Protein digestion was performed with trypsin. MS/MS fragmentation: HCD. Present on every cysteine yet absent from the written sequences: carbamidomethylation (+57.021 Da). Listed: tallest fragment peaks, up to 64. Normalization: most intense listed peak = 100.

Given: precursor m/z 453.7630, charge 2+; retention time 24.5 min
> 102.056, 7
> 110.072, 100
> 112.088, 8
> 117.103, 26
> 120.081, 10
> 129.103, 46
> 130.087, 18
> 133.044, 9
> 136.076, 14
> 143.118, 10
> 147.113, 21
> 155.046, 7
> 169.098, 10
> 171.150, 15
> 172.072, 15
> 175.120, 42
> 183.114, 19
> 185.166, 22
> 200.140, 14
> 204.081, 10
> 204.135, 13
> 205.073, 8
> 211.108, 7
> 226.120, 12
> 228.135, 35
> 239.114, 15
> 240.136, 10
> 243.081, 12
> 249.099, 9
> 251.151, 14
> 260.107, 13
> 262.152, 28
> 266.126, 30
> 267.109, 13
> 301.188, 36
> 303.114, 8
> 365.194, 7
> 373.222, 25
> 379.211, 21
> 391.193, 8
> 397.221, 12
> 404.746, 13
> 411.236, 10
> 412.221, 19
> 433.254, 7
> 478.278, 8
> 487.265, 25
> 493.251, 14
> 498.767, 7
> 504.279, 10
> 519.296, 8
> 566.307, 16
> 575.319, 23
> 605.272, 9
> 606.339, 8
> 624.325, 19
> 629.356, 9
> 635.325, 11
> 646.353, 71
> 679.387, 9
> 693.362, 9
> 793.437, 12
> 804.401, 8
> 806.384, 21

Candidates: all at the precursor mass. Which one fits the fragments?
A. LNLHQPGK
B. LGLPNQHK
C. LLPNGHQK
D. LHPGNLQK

Pick A, LNLHQPGK. Matched b and y ions stand at 10 for A, 3 for B, 3 for C and 4 for D.

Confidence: confident, 99%
Fragment ions: 110.072 imm(H), 129.103 y1-H2O+, 130.087 y1-NH3+, 147.113 y1+, 200.140 a2+, 204.135 y2+, 211.108 b2-NH3+, 228.135 b2+, 301.188 y3+, 365.194 internal NLH, 379.211 internal LHQ, 397.221 y7++, 411.236 y4-H2O+, 412.221 y4-NH3+, 478.278 b4+, 493.251 internal NLHQ, 566.307 y5+, 606.339 b5+, 679.387 y6+, 793.437 y7+